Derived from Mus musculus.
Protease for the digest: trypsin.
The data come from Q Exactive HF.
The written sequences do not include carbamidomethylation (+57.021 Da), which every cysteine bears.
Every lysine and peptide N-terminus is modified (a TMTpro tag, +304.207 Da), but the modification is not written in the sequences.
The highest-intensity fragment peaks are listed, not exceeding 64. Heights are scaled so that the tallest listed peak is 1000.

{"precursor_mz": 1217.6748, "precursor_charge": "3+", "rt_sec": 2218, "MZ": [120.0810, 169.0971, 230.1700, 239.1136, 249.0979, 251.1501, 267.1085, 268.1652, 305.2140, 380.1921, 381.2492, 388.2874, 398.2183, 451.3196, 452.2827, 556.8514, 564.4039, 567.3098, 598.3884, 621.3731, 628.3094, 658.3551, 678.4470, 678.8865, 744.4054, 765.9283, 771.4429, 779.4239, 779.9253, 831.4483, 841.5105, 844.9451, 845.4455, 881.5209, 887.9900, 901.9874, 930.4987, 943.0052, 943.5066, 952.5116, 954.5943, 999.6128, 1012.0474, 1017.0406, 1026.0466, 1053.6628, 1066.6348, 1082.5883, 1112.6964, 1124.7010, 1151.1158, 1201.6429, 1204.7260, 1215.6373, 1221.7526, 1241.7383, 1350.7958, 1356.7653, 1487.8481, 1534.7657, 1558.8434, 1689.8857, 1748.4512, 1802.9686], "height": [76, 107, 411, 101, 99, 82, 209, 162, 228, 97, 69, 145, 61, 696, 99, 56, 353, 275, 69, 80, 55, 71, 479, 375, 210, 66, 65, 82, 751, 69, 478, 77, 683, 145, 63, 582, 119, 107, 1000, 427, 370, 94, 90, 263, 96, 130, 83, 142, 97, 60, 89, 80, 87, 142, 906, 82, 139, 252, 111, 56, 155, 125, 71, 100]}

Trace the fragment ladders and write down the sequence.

The precursor ion (m/z 1217.6748, charge 3+) has a neutral mass of 3650.003 Da.

The y series is read from the C-terminus and starts from water plus a proton (19.018):
y1 451.3196: +432.3018 = K(+304.21)
y2 564.4039: +113.0843 = L/I
y3 678.4470: +114.0431 = N
y4 841.5105: +163.0635 = Y
y5 954.5943: +113.0838 = L/I
y6 1053.6628: +99.0685 = V
y7 1124.7010: +71.0382 = A
y8 1221.7526: +97.0516 = P
y9 1350.7958: +129.0432 = E
y10 1487.8481: +137.0523 = H
From: last y ion; to: whole peptide (MH+); difference: 2163.16 = a gap of unknown composition

Start at 1.007 (a proton) and follow the b series from the N-terminus:
b1 452.2827: +451.2754 = F with the terminal +304.21
b2 567.3098: +115.0271 = D
b3 999.6128: +432.3030 = K(+304.21)
b4 1112.6964: +113.0836 = L/I
b5 1241.7383: +129.0419 = E
b6 1356.7653: +115.0270 = D
b8 1558.8434: +202.0781 = a gap that could be A + M, or D + S, or T + T
b9 1689.8857: +131.0423 = M
b10 1802.9686: +113.0829 = L/I

Between the cleavages of b 1802.9686 and y 1487.8481, by the precursor mass: 361.20 = a gap of unknown composition

These singly charged ions give only part of the sequence: FDKLED(202.0781 Da)ML(361.20 Da)HEPAVLYNLK. I and L are not distinguished.

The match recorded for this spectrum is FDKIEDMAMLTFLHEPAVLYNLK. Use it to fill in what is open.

The gap of 202.0781 is MA, calculated 202.078.
The gap of 361.20 is TFL, calculated 361.200.
Peptide mass: 3650.007 Da (calculated).

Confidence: very high, 99%
Labelled peaks: [(451.3196, "y1"), (564.4039, "y2"), (678.4470, "y3"), (841.5105, "y4"), (954.5943, "y5"), (1053.6628, "y6"), (1124.7010, "y7"), (1221.7526, "y8"), (1350.7958, "y9"), (1487.8481, "y10"), (452.2827, "b1"), (567.3098, "b2"), (999.6128, "b3"), (1112.6964, "b4"), (556.8514, "b4^2+"), (1241.7383, "b5"), (621.3731, "b5^2+"), (1356.7653, "b6"), (678.8865, "b6^2+"), (744.4054, "b7^2+"), (1558.8434, "b8"), (779.9253, "b8^2+"), (1689.8857, "b9"), (845.4455, "b9^2+"), (1802.9686, "b10"), (901.9874, "b10^2+"), (952.5116, "b11^2+"), (1026.0466, "b12^2+"), (1082.5883, "b13^2+"), (1151.1158, "b14^2+"), (1215.6373, "b15^2+"), (1204.7260, "y8-17"), (943.5066, "b11-18^2+"), (1017.0406, "b12-18^2+"), (169.0971, "int. PA"), (239.1136, "int. HE-28"), (249.0979, "int. HE-18"), (251.1501, "int. LH"), (267.1085, "int. HE"), (268.1652, "int. PAV"), (380.1921, "int. LHE"), (381.2492, "int. PAVL"), (398.2183, "int. FLH"), (658.3551, "int. PAVLYN"), (120.0810, "Imm-F"), (305.2140, "cleaved tag")]